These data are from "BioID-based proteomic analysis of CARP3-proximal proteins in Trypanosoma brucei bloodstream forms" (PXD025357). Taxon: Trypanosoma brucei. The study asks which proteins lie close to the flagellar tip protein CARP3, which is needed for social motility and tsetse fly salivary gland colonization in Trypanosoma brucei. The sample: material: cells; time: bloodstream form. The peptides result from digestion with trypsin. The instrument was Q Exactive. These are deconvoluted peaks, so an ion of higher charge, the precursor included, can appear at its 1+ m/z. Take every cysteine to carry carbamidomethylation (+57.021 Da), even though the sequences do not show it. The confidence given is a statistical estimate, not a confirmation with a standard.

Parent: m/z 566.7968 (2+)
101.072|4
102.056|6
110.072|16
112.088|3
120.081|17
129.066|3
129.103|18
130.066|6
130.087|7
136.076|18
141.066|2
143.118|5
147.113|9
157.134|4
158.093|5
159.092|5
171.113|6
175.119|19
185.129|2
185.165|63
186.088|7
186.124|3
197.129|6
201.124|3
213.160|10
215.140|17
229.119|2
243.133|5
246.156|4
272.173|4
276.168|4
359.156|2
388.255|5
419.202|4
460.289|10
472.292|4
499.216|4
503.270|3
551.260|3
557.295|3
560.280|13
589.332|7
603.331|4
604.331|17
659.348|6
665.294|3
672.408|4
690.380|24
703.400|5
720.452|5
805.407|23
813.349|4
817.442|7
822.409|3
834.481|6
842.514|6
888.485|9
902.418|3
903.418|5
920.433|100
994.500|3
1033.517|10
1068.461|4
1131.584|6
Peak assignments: 102.056: imm. E, 112.088: imm. R-17, 157.134: internal AL-28, 158.093: y1-17, 175.119: y1, 185.129: internal AL, 185.165: a2, 197.129: internal LT-18, 201.124: internal ID-28, 213.160: b2, 215.140: internal LT, 229.119: internal ID, 276.168: y2, 460.289: y4, 589.332: y5, 690.380: y6, 805.407: y7, 902.418: y8-18, 920.433: y8, 1033.517: y9
ID: VIDDTEALTR
Match confidence: 0.99
Monoisotopic mass: 1131.5772 Da
Mass error: +1.7 ppm
Intensity explained: 54%
Bonds covered: 8 of 9
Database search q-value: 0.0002